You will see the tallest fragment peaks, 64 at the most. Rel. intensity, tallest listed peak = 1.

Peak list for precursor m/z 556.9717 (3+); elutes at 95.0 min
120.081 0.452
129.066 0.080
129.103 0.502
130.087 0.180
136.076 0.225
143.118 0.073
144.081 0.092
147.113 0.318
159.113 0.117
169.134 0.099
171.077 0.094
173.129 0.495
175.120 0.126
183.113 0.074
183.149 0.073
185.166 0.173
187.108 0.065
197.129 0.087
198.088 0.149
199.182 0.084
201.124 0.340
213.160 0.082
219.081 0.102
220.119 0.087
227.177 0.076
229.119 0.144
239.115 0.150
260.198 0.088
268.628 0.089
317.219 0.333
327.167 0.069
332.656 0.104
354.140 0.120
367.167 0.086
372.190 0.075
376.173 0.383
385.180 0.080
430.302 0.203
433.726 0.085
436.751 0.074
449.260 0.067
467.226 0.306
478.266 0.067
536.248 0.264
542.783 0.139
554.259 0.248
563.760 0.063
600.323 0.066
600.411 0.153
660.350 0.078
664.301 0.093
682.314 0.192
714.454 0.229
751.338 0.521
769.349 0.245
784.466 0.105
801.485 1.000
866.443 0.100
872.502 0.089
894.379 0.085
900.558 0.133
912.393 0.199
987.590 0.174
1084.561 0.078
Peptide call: HTDISQSVSNGLIGIK 99%
Calculated monoisotopic mass: 1667.8842 Da | Precursor mass error: +5.4 ppm | Share of listed intensity explained: 70% | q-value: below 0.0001 | From protein: Anaphase-promoting complex subunit 4 (Anapc4, Q91W96) | Residues: 604-619 | Observed mass: 1667.893 Da
Fragment assignments:
120.081 0.452 [unassigned]
129.066 0.080 [unassigned]
129.103 0.502 [y1-H2O]
130.087 0.180 [y1-NH3]
136.076 0.225 [unassigned]
143.118 0.073 [unassigned]
144.081 0.092 [unassigned]
147.113 0.318 [y1]
159.113 0.117 [y3^2+]
169.134 0.099 [unassigned]
171.077 0.094 [unassigned]
173.129 0.495 [internal IS-CO]
175.120 0.126 [unassigned]
183.113 0.074 [internal IS-H2O]
183.149 0.073 [unassigned]
185.166 0.173 [unassigned]
187.108 0.065 [internal SV]
197.129 0.087 [unassigned]
198.088 0.149 [unassigned]
199.182 0.084 [internal LI-CO]
201.124 0.340 [internal IS]
213.160 0.082 [unassigned]
219.081 0.102 [unassigned]
220.119 0.087 [unassigned]
227.177 0.076 [internal LI]
229.119 0.144 [internal DI]
239.115 0.150 [b2]
260.198 0.088 [y2]
268.628 0.089 [b5-H2O^2+]
317.219 0.333 [y3]
327.167 0.069 [unassigned]
332.656 0.104 [b6-H2O^2+]
354.140 0.120 [b3]
367.167 0.086 [unassigned]
372.190 0.075 [internal SNGL]
376.173 0.383 [b7-H2O^2+]
385.180 0.080 [b7^2+]
430.302 0.203 [y4]
433.726 0.085 [unassigned]
436.751 0.074 [unassigned]
449.260 0.067 [unassigned]
467.226 0.306 [b4]
478.266 0.067 [unassigned]
536.248 0.264 [b5-H2O]
542.783 0.139 [unassigned]
554.259 0.248 [b5]
563.760 0.063 [b11^2+]
600.323 0.066 [unassigned]
600.411 0.153 [y6]
660.350 0.078 [unassigned]
664.301 0.093 [b6-H2O]
682.314 0.192 [b6]
714.454 0.229 [y7]
751.338 0.521 [b7-H2O]
769.349 0.245 [b7]
784.466 0.105 [y8-NH3]
801.485 1.000 [y8]
866.443 0.100 [unassigned]
872.502 0.089 [unassigned]
894.379 0.085 [unassigned]
900.558 0.133 [y9]
912.393 0.199 [unassigned]
987.590 0.174 [y10]
1084.561 0.078 [unassigned]

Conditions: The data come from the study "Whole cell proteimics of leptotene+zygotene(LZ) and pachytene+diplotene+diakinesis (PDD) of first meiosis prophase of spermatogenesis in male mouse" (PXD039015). The specimen is from Mus musculus. Digestion enzyme: trypsin. Spectra were acquired by HCD fragmentation; the instrument was Q Exactive Plus.